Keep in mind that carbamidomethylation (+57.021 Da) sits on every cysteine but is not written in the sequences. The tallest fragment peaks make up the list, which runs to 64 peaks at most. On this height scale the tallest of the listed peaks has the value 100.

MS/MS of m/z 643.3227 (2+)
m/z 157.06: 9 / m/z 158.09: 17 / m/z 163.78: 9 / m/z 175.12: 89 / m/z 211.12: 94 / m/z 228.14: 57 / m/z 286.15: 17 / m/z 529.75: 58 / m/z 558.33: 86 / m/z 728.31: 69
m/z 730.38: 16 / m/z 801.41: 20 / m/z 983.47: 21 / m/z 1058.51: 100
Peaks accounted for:
175.12	y1 +R
558.33	y6
730.38	y8 +GD
801.41	y9 +A
1058.51	y11 +PC
529.75	y11++
228.14	b2 +AR
728.31	b7
983.47	b10 +LAA
158.09	y1-NH3
286.15	y3-NH3
211.12	b2-NH3
Best hit: ARPCAGDLAAGAR, very high
Molecular formula: C51H88N20O17S | Calculated mass: 1284.6357 Da | Precursor error: -3.8 ppm | Share of listed intensity explained: 97% | Backbone bonds with an ion: 6 of 12 | Protein match: Glutamate-ammonia ligase adenylyltransferase (glnE, Q5LQG7) | Location: 260-272 | Neutral mass: 1284.631 Da | Order not shown by the fragments: A1-R2, P3-C4, G6-D7, L8-A10, G11-A12

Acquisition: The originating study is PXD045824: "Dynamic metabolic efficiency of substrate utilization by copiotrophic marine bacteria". Organisms in this study: Alteromonas macleodii and Ruegeria pomeroyi DSS-3. Conditions of this sample: strain: DSS-3; material: cells; medium: acetate. The enzyme used for digestion was trypsin. Instrument of acquisition: Orbitrap Fusion.